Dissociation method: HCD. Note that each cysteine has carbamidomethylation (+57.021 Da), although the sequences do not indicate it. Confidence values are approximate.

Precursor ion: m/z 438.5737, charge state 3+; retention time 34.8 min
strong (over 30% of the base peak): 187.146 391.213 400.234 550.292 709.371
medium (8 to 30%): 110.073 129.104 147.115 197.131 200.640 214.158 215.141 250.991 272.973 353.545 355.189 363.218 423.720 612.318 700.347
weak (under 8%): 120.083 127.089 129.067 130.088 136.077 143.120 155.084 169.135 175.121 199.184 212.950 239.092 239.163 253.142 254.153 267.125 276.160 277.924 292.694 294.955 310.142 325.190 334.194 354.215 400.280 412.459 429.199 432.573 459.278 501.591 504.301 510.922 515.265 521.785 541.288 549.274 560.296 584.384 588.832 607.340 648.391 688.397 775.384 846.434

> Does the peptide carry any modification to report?
Negative.

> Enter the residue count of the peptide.
Peptide length = 12 residues.

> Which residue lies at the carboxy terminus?
That is arginine (R).

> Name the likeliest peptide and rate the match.
TLGPVHPPDPQR, probability 99%

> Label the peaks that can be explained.
175.12 -> y_1; 400.23 -> y_3; 515.27 -> y_4; 612.32 -> y_5; 709.37 -> y_6; 355.19 -> y_6(2+); 846.43 -> y_7; 423.72 -> y_7(2+); 521.79 -> y_9(2+); 550.29 -> y_10(2+); 215.14 -> b_2; 541.29 -> y_10-H2O(2+); 197.13 -> b_2-H2O; 254.15 -> b_3-H2O; 187.15 -> a_2; 432.57 -> prec-H2O(3+); 127.09 -> internal GP-CO; 155.08 -> internal GP; 310.14 -> internal PPD; 334.19 -> internal PVH; 391.21 -> internal GPVH; 110.07 -> Imm-H

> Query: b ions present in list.
b2.

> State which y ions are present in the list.
y1, y3, y4, y5, y6, y7, y9 and y10.

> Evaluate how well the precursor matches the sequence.
The theoretical m/z is 438.5702, which gives an error of +8.0 ppm.

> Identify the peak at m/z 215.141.
You are looking at b_2 at m/z 215.141, which corresponds to the first 2 residues (TL), charge 1+.